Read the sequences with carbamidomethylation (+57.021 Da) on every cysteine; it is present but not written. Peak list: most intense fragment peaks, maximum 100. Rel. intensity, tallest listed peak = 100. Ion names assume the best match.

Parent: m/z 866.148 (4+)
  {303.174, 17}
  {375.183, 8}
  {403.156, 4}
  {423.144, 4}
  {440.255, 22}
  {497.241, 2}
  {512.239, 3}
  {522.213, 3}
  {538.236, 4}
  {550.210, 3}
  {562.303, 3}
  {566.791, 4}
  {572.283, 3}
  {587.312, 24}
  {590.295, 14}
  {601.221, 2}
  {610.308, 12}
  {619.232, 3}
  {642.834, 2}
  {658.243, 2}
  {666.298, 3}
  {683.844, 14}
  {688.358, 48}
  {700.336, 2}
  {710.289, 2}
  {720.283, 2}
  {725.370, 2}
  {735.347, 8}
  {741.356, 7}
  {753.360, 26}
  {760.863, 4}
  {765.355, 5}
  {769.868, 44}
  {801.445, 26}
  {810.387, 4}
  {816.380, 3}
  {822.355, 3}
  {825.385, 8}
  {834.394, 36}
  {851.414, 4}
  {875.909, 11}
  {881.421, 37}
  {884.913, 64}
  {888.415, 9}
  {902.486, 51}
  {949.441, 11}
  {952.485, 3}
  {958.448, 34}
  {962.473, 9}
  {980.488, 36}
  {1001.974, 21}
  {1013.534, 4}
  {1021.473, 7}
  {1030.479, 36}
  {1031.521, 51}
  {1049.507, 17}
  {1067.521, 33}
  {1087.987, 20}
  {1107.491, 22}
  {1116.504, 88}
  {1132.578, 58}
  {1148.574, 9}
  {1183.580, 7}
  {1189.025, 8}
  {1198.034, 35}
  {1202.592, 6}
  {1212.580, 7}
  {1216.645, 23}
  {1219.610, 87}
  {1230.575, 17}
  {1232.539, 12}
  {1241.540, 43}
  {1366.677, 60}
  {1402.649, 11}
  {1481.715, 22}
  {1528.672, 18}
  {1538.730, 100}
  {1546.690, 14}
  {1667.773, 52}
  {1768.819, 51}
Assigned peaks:
303.174 → y3+
538.236 → internal TCLY
562.303 → a5+
566.791 → y10++
572.283 → b5-H2O+
587.312 → y5+
590.295 → b5+
610.308 → y11++
683.844 → y12++
688.358 → y6+
725.370 → a6+
735.347 → b6-H2O+
741.356 → y13++
753.360 → b6+
760.863 → y14-H2O++
769.868 → y14++
801.445 → y7+
825.385 → y15-H2O++
834.394 → y15++
875.909 → y16-H2O++
881.421 → b7+
884.913 → y16++
902.486 → y8+
949.441 → y17-H2O++
958.448 → y17++
962.473 → b8-H2O+
980.488 → b8+
1001.974 → y18++
1021.473 → y19-H2O++
1030.479 → y19++
1031.521 → y9+
1049.507 → b9-H2O+
1067.521 → b9+
1087.987 → y20++
1107.491 → y21-H2O++
1116.504 → y21++
1132.578 → y10+
1189.025 → y22-H2O++
1198.034 → y22++
1202.592 → y11-NH3+
1212.580 → b10-H2O+
1219.610 → y11+
1230.575 → b10+
1232.539 → y23-H2O++
1241.540 → y23++
1366.677 → y12+
1402.649 → b12+
1481.715 → y13+
1528.672 → b14-H2O+
1538.730 → y14+
1546.690 → b14+
1667.773 → y15+
1768.819 → y16+
Top hit: SKTCLYQVSYGDGSFTEGDFSTETLTFHGAR - secure
Modified residues: only the fixed ones | Calculated monoisotopic mass: 3460.5518 Da | Explained intensity: 91% | Cleavages seen: 23 of 30 | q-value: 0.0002 | Residues the ladder does not order: S1-L5, F27-H28, G29-R31

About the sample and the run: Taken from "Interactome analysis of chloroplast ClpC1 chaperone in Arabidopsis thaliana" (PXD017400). The biological source of the sample is Arabidopsis thaliana. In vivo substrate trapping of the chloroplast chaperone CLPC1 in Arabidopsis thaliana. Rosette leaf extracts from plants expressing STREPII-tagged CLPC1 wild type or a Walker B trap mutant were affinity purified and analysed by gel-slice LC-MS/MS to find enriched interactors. Experimental condition: material: rosette leaf, StrepTactin affinity eluate. Digestion of the proteins employed trypsin. These spectra were measured on Q Exactive.